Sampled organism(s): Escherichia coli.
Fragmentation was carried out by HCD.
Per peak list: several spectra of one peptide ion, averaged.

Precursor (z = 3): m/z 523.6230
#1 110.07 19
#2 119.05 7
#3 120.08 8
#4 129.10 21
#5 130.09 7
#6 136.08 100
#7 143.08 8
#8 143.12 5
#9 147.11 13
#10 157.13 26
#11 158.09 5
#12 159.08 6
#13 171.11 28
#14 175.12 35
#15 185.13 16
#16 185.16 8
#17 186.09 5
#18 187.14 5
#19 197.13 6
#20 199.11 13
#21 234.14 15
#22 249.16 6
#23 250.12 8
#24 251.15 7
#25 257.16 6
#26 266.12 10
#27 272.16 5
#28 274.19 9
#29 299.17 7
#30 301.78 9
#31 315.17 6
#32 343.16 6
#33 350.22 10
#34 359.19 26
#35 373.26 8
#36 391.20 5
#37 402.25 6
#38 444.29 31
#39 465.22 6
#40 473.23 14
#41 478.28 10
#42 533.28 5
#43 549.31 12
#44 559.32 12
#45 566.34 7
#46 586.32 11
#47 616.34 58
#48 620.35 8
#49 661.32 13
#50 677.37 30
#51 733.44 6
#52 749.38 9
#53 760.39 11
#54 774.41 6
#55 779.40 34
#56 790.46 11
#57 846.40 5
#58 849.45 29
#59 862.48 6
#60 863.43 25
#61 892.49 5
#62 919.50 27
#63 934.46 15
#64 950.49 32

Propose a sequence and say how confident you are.
IVHQAQIYGDAVVR (prob. 0.99)

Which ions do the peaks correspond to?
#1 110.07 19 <immonium H>
#2 119.05 7 <?>
#3 120.08 8 <?>
#4 129.10 21 <?>
#5 130.09 7 <?>
#6 136.08 100 <immonium Y>
#7 143.08 8 <?>
#8 143.12 5 <internal-AV-CO>
#9 147.11 13 <?>
#10 157.13 26 <?>
#11 158.09 5 <y1-NH3>
#12 159.08 6 <?>
#13 171.11 28 <internal-AV>
#14 175.12 35 <y1>
#15 185.13 16 <?>
#16 185.16 8 <a2>
#17 186.09 5 <?>
#18 187.14 5 <?>
#19 197.13 6 <?>
#20 199.11 13 <?>
#21 234.14 15 <?>
#22 249.16 6 <?>
#23 250.12 8 <?>
#24 251.15 7 <?>
#25 257.16 6 <y2-NH3>
#26 266.12 10 <internal-HQ>
#27 272.16 5 <?>
#28 274.19 9 <y2>
#29 299.17 7 <?>
#30 301.78 9 <?>
#31 315.17 6 <?>
#32 343.16 6 <internal-GDAV>
#33 350.22 10 <b3>
#34 359.19 26 <?>
#35 373.26 8 <y3>
#36 391.20 5 <?>
#37 402.25 6 <?>
#38 444.29 31 <y4>
#39 465.22 6 <internal-HQAQ>
#40 473.23 14 <?>
#41 478.28 10 <b4>
#42 533.28 5 <?>
#43 549.31 12 <b5>
#44 559.32 12 <y5>
#45 566.34 7 <?>
#46 586.32 11 <?>
#47 616.34 58 <y6>
#48 620.35 8 <?>
#49 661.32 13 <?>
#50 677.37 30 <b6>
#51 733.44 6 <?>
#52 749.38 9 <?>
#53 760.39 11 <?>
#54 774.41 6 <?>
#55 779.40 34 <y7>
#56 790.46 11 <b7>
#57 846.40 5 <?>
#58 849.45 29 <?>
#59 862.48 6 <?>
#60 863.43 25 <?>
#61 892.49 5 <y8>
#62 919.50 27 <?>
#63 934.46 15 <?>
#64 950.49 32 <?>

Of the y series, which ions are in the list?
y1, y2, y3, y4, y5, y6, y7 and y8.

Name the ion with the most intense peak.
The peak at m/z 136.08 comes from immonium Y, that is, the immonium ion of tyrosine.